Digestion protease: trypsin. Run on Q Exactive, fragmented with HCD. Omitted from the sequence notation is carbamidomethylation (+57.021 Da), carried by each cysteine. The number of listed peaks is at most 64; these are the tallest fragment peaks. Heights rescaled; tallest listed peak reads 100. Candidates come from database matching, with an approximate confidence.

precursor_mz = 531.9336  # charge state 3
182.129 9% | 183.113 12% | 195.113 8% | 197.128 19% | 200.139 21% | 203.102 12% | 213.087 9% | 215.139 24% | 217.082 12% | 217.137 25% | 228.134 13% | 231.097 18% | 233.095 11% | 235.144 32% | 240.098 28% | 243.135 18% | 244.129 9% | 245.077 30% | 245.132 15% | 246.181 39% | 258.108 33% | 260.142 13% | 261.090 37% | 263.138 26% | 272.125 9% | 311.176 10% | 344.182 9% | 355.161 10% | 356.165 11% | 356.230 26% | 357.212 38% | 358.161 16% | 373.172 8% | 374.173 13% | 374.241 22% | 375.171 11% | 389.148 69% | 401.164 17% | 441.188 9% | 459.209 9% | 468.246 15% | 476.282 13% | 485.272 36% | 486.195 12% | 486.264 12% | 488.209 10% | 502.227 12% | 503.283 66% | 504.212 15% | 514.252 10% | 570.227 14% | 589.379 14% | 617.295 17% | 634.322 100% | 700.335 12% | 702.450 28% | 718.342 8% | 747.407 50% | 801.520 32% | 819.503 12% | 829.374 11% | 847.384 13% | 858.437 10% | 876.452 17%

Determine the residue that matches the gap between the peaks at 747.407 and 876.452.
The interval measures 129.045 and matches glutamate (E), residue mass 129.043.

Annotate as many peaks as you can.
[(246.181, "y2 +VK"), (374.241, "y3 +Q"), (503.283, "y4 +E"), (634.322, "y5 +M"), (747.407, "y6 +L"), (876.452, "y7 +E"), (260.142, "b2 +MK"), (375.171, "b3 +D"), (504.212, "b4 +E"), (617.295, "b5 +L"), (718.342, "b6 +T"), (847.384, "b7 +E"), (356.230, "y3-H2O"), (357.212, "y3-NH3"), (485.272, "y4-H2O"), (858.437, "y7-H2O"), (700.335, "b6-H2O"), (829.374, "b7-H2O"), (197.128, "internal LT-H2O"), (200.139, "internal QV-CO"), (203.102, "internal TE-CO"), (213.087, "internal TE-H2O"), (215.139, "internal LT"), (217.082, "internal DE-CO"), (217.137, "internal LM-CO"), (228.134, "internal QV"), (231.097, "internal TE"), (233.095, "internal ME-CO"), (240.098, "internal EQ-H2O"), (243.135, "internal EL"), (244.129, "internal KD"), (245.077, "internal DE"), (245.132, "internal LM"), (258.108, "internal EQ"), (261.090, "internal ME"), (344.182, "internal ELT"), (355.161, "internal KDE-H2O"), (356.165, "internal ELM-H2O"), (358.161, "internal DEL"), (373.172, "internal KDE"), (374.173, "internal ELM"), (389.148, "internal MEQ"), (459.209, "internal DELT")]

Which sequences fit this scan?
MKDELTELMEQVK (near certain)

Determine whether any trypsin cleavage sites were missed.
Missed cleavages: 1; C-terminal to K2.